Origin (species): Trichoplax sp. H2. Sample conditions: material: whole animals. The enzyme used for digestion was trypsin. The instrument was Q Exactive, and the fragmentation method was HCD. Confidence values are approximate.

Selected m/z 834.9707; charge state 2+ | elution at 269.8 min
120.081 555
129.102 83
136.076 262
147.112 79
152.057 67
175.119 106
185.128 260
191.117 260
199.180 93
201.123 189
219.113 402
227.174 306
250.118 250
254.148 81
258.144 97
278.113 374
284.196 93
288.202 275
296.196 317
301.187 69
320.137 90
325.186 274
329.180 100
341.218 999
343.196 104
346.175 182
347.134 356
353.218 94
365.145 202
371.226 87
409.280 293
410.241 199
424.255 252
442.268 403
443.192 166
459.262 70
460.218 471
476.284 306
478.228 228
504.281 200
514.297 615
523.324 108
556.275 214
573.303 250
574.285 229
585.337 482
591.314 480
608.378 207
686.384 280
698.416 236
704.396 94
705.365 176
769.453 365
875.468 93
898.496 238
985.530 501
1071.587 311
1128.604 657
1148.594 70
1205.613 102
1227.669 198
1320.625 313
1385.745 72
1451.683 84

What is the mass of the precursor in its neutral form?
The value is 1667.927 Da, the product of (m/z − 1.00728) and 2.

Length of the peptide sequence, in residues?
Its length is 18 residues.

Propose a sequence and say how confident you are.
{"LAVSAVGPVAVGMDAALK": "99%"}

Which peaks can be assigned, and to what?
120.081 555 n/a
129.102 83 y1-H2O
136.076 262 n/a
147.112 79 y1
152.057 67 n/a
175.119 106 n/a
185.128 260 b2
191.117 260 n/a
199.180 93 n/a
201.123 189 n/a
219.113 402 n/a
227.174 306 n/a
250.118 250 n/a
254.148 81 n/a
258.144 97 n/a
278.113 374 n/a
284.196 93 b3
288.202 275 n/a
296.196 317 n/a
301.187 69 n/a
320.137 90 n/a
325.186 274 n/a
329.180 100 n/a
341.218 999 n/a
343.196 104 n/a
346.175 182 n/a
347.134 356 n/a
353.218 94 b4-H2O
365.145 202 n/a
371.226 87 b4
409.280 293 n/a
410.241 199 n/a
424.255 252 b5-H2O
442.268 403 b5
443.192 166 n/a
459.262 70 n/a
460.218 471 n/a
476.284 306 n/a
478.228 228 n/a
504.281 200 n/a
514.297 615 n/a
523.324 108 b6-H2O
556.275 214 n/a
573.303 250 n/a
574.285 229 n/a
585.337 482 n/a
591.314 480 n/a
608.378 207 n/a
686.384 280 n/a
698.416 236 n/a
704.396 94 n/a
705.365 176 y7
769.453 365 n/a
875.468 93 y9
898.496 238 n/a
985.530 501 n/a
1071.587 311 y11
1128.604 657 y12
1148.594 70 n/a
1205.613 102 n/a
1227.669 198 y13
1320.625 313 n/a
1385.745 72 y15
1451.683 84 n/a
Looks chimeric with: FAMDGYSEALAPELR (2+), giving 175.119 y1, 219.113 b2, 288.202 y2, 514.297 y4, 585.337 y5, 698.416 y6, 769.453 y7, 898.496 y8, 985.530 y9, 1148.594 y10, 1205.613 y11, 1451.683 y13